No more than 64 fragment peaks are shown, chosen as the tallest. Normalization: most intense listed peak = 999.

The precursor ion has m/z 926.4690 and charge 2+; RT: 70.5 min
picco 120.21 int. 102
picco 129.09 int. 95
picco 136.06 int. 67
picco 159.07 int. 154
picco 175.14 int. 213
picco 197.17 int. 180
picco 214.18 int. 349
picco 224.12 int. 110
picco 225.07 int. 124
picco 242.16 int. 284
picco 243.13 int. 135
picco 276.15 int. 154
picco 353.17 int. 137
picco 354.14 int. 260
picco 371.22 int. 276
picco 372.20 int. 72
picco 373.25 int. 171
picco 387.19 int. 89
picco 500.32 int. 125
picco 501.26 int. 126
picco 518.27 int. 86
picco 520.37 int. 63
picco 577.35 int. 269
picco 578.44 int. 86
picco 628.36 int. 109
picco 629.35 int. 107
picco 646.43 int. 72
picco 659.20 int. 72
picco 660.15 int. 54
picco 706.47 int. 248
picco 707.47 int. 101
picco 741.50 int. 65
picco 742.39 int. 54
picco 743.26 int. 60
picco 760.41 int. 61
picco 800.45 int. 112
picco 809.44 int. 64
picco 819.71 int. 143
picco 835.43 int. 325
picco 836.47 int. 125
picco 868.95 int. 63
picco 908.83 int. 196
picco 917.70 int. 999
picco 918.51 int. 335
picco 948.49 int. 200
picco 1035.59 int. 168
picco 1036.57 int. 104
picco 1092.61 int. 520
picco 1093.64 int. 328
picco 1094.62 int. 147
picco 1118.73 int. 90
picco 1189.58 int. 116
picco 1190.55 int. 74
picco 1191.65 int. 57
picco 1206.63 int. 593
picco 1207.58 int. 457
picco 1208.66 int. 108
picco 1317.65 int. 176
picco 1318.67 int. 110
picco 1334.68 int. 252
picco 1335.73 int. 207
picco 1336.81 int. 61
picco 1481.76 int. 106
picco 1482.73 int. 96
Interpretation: QLEFQNGSLEEGFVVR, confident
Monoisotopic mass: 1850.9163 Da
Matched intensity: 78%
Bonds covered: 13 of 15
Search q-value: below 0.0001
Species: Mus musculus
Peaks accounted for: 917.70 is p-H2O++, 1206.63 is y(11)+, 1092.61 is y(10)+, 1207.58 is y(11)+ isotope, 214.18 is a(2)+, 1093.64 is y(10)+ isotope, 835.43 is y(7)+, 242.16 is b(2)+, 371.22 is b(3)+, 577.35 is y(5)+, 354.14 is b(3)-NH3+, 1334.68 is y(12)+, 706.47 is y(6)+, 175.14 is y(1)+, 1335.73 is y(12)+ isotope, 948.49 is y(8)+, 1317.65 is y(12)-NH3+, 373.25 is y(3)+, 1035.59 is y(9)+, 353.17 is b(3)-H2O+, 501.26 is b(4)-NH3+, 500.32 is b(4)-H2O+, 836.47 is y(7)+ isotope, 225.07 is b(2)-NH3+, 1189.58 is y(11)-NH3+, 800.45 is b(7)-NH3+, 1318.67 is y(12)-NH3+ isotope, 224.12 is b(2)-H2O+, 628.36 is b(5)-H2O+, 1481.76 is y(13)+, 1036.57 is y(9)+ isotope, 120.21 is immonium F, 707.47 is y(6)+ isotope, 1482.73 is y(13)+ isotope, 518.27 is b(4)+, 578.44 is y(5)+ isotope, 1190.55 is y(11)-NH3+ isotope, 646.43 is b(5)+, 372.20 is b(3)+ isotope, 741.50 is y(13)++, 520.37 is y(4)+, 760.41 is b(6)+, 743.26 is b(6)-NH3+

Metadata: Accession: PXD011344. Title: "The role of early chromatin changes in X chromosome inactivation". The material is from Mus musculus. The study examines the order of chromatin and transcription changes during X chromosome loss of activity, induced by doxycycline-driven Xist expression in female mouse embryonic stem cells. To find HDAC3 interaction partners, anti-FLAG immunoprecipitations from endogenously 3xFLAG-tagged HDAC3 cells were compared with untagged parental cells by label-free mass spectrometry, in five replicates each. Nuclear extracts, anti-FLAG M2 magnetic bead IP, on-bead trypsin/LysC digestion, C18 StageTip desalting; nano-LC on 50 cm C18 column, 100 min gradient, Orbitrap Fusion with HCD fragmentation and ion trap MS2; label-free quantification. Experimental condition: strain: TX1072 female embryonic stem cell line or derived clone; material: embryonic stem cell nuclear extract; extract: anti-FLAG immunoprecipitation, on-bead digest. Proteolytic enzyme: trypsin. The instrument was Orbitrap Fusion, and the fragmentation method was HCD. MS2 resolution: low (0.5 m/z tolerance).